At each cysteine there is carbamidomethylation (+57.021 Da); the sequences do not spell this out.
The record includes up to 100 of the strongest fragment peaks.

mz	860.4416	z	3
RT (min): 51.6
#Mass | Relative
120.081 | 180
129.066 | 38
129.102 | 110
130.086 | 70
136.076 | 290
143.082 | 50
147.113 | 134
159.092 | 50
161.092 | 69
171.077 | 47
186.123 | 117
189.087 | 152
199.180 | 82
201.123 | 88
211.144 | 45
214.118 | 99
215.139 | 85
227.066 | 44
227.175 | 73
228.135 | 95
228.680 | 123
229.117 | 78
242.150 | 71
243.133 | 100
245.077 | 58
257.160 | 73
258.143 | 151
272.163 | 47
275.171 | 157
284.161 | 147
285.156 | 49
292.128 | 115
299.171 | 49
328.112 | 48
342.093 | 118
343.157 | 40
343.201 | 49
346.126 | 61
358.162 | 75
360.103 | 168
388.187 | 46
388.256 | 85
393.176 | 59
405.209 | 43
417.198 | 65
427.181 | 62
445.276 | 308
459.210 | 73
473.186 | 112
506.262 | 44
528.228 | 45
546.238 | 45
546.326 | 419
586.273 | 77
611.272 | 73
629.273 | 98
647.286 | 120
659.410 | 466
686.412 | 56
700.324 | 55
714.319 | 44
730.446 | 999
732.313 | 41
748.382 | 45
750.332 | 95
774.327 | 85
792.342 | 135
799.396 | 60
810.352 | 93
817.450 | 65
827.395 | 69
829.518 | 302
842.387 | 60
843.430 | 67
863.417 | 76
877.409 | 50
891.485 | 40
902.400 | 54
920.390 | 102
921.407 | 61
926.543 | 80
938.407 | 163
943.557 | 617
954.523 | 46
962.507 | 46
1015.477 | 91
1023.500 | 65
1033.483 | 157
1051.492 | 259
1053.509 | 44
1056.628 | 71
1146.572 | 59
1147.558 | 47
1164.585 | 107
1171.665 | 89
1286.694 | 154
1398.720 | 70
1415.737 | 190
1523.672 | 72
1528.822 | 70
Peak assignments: 147.113 y1 +K; 275.171 y2 +Q; 388.256 y3 +L; 445.276 y4 +G; 546.326 y5 +T; 659.410 y6 +L; 730.446 y7 +A; 829.518 y8 +V; 943.557 y9 +N; 1171.665 y11 +DI; 1286.694 y12 +D; 1415.737 y13 +E; 1528.822 y14 +I; 189.087 b2 +ST; 417.198 b4 +LD; 546.238 b5 +E; 647.286 b6 +T; 810.352 b7 +Y; 938.407 b8 +Q; 1051.492 b9 +L; 1164.585 b10 +I; 1523.672 b13 +EDD; 129.102 y1-H2O; 130.086 y1-NH3; 257.160 y2-H2O; 258.143 y2-NH3; 1398.720 y13-NH3; 171.077 b2-H2O; 284.161 b3-H2O; 528.228 b5-H2O; 629.273 b6-H2O; 792.342 b7-H2O; 920.390 b8-H2O; 1033.483 b9-H2O; 1146.572 b10-H2O; 1147.558 b10-NH3; 161.092 a2; 1023.500 a9; 186.123 int. NV-CO; 199.180 int. LI-CO; 201.123 int. LD-CO; 214.118 int. NV; 215.139 int. TL; 227.066 int. DE-H2O; 227.175 int. LI; 228.135 int. IN; 229.117 int. LD; 242.150 int. QL; 243.133 int. IE; 245.077 int. DE; 272.163 int. LTG; 285.156 int. NVA; 292.128 int. YQ; 299.171 int. GLQ; 328.112 int. DET-H2O; 342.093 int. EDD-H2O; 346.126 int. DET; 358.162 int. LDE; 360.103 int. EDD; 393.176 int. TYQ; 459.210 int. TLDE; 473.186 int. IEDD; 506.262 int. TYQL; 136.076 imm(Y)
Candidates:
  STLDETYQLIEDDINVALTGLQK (0.99)
Mods: none
Mass error: +0.6 ppm
Cleavages seen: 20 of 22
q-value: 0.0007

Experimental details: The proteins were cleaved with trypsin. Instrument: Q Exactive HF (fragmentation by HCD).